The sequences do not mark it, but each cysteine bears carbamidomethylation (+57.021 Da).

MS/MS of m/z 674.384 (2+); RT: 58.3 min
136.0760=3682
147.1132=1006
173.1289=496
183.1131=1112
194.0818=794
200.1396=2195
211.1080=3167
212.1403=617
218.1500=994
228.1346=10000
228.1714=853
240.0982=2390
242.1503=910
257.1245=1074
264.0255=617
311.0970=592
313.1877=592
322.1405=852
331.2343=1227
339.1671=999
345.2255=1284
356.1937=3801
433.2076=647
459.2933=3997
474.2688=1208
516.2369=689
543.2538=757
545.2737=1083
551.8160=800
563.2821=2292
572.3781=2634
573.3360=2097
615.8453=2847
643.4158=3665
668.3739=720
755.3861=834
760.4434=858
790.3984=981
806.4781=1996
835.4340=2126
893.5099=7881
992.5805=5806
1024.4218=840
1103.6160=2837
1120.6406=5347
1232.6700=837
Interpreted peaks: {"136.0760": "immonium Y", "147.1132": "y_1", "200.1396": "a_2", "211.1080": "b_2-NH3", "218.1500": "y_2", "228.1346": "b_2", "242.1503": "int. AIG", "257.1245": "int. QQ", "313.1877": "int. AIGA", "322.1405": "int. SYA", "331.2343": "y_3", "339.1671": "b_3-NH3", "356.1937": "b_3", "459.2933": "y_5", "551.8160": "y_11-H2O^2", "572.3781": "y_6", "615.8453": "y_12-H2O^2", "643.4158": "y_7", "806.4781": "y_8", "893.5099": "y_9", "992.5805": "y_10", "1103.6160": "y_11-NH3", "1120.6406": "y_11"}
Candidate peptides:
  VQQVSYAIGALAK (confidence 0.99)
Calculated mass: 1346.7558 Da | Intensity explained: 73% | Bond coverage: 10 of 12 | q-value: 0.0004 | Species: Mus musculus | Stretches of unproven order: V1-Q2, G9-A10

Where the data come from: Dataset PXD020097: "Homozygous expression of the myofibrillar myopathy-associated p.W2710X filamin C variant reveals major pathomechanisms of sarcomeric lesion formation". The sample is from Mus musculus. Sample conditions: material: soleus muscle fiber sarcoplasm, laser-microdissected; extract: tryptic digest. The digestion used trypsin. MS instrument: Q Exactive.